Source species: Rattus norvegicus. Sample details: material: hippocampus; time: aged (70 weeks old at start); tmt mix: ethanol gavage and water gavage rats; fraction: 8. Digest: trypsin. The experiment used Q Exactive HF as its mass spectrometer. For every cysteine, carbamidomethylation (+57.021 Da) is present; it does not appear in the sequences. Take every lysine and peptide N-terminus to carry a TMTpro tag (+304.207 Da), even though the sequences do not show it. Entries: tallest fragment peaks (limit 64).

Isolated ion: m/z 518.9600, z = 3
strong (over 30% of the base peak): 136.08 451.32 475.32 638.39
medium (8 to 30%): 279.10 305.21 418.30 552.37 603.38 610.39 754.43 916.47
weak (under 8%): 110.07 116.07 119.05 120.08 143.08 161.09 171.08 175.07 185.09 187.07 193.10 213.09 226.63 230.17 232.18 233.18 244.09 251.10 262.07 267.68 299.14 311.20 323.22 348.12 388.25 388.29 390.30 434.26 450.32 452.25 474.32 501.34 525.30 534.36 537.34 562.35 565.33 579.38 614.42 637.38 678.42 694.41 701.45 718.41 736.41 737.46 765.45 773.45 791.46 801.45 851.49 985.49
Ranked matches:
  IGYYDSTK (prob. 0.99)
Modified residues: only the fixed ones; Chemical formula: C59[13C]14H113N11[15N]4O21; Precursor mass error: -0.3 ppm; Organism: Rattus norvegicus; Residues whose order the peaks leave open: none
Peak annotations: 136.08 [Y immonium]; 251.10 [internal-YD-CO]; 267.68 [y2-H2O^2]; 279.10 [internal-YD]; 305.21 [tag ion]; 311.20 [y3-H2O^2]; 390.30 [a1]; 418.30 [b1]; 451.32 [y1]; 475.32 [b2]; 534.36 [y2-H2O]; 552.37 [y2]; 610.39 [a3]; 638.39 [b3]; 736.41 [y4-H2O]; 754.43 [y4]; 773.45 [a4]; 801.45 [b4]; 916.47 [b5]; 985.49 [b6-H2O]